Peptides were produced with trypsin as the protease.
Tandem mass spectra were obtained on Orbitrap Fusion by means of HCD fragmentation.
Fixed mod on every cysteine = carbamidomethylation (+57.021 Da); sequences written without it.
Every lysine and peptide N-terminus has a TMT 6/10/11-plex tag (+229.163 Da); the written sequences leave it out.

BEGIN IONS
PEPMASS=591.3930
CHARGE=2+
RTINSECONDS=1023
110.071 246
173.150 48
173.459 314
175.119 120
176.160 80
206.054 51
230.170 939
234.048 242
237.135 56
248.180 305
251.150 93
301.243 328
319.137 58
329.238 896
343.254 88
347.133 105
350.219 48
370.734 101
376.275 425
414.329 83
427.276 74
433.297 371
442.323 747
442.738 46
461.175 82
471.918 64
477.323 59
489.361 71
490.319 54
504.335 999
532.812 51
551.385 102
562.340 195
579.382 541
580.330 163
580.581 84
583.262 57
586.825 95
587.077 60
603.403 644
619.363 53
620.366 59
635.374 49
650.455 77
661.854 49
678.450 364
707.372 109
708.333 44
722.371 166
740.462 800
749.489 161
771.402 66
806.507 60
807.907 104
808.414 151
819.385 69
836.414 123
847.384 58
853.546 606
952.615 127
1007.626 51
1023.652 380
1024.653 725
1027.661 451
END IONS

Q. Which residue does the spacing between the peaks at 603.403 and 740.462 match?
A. The separation is 137.059, consistent with histidine (H) at residue mass 137.059.

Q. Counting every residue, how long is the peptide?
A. 7 residues in total.

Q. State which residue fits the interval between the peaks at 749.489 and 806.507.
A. The spacing of 57.018 matches glycine (G), whose residue mass is 57.021.

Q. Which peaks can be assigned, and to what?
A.
* 110.071 = immonium H
* 230.170 = tag ion
* 237.135 = internal HV
* 251.150 = internal IH
* 301.243 = a1
* 329.238 = b1
* 350.219 = internal IHV
* 370.734 = y5(2+)
* 376.275 = y1
* 414.329 = a2
* 427.276 = y6(2+)
* 433.297 = y2
* 442.323 = b2
* 504.335 = y3
* 551.385 = a3
* 579.382 = b3
* 603.403 = y4
* 650.455 = a4
* 678.450 = b4
* 740.462 = y5
* 749.489 = b5
* 806.507 = b6
* 853.546 = y6

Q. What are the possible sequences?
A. VIHVAGK
Probability: 99%
Runners-up: none in contention

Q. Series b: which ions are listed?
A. b1, b2, b3, b4, b5 and b6.

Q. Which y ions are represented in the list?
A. y1, y2, y3, y4, y5 and y6.